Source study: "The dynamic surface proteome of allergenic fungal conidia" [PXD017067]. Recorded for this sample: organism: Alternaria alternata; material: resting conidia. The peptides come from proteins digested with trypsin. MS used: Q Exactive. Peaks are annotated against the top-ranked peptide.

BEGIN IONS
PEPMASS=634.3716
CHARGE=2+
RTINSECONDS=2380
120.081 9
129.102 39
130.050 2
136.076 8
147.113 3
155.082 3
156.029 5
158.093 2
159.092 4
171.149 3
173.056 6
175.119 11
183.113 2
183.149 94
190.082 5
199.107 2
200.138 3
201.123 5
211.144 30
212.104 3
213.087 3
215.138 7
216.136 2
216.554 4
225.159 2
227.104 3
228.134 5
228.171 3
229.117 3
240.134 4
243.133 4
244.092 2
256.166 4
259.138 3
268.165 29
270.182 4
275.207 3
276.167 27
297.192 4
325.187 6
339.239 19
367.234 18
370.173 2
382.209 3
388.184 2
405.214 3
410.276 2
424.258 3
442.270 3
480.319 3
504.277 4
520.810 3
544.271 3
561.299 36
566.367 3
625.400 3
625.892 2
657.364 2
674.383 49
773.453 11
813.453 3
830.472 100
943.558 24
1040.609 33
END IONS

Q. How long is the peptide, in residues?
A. 13 amino acid residues.

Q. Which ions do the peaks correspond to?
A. 175.119 (y1) | 276.167 (y2) | 504.277 (y4) | 561.299 (y5) | 674.383 (y6) | 773.453 (y7) | 830.472 (y8) | 943.558 (y9) | 1040.609 (y10) | 520.810 (y10^2) | 228.134 (b3) | 325.187 (b4) | 158.093 (y1-NH3) | 259.138 (y2-NH3) | 388.184 (y3-NH3) | 544.271 (y5-NH3) | 813.453 (y8-NH3) | 200.138 (a3) | 297.192 (a4) | 183.149 (internal IP-CO) | 201.123 (internal VE-CO) | 211.144 (internal IP) | 229.117 (internal VE) | 268.165 (internal GIP) | 270.182 (internal IGV) | 367.234 (internal PIGV) | 480.319 (internal PIGVI)

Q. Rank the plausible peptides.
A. {"GGIPIGVIGVETR": "high, 99%"}

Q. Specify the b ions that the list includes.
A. b3 and b4.

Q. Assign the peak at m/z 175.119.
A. m/z 175.119 represents y1, namely the last residue (R), charge 1+.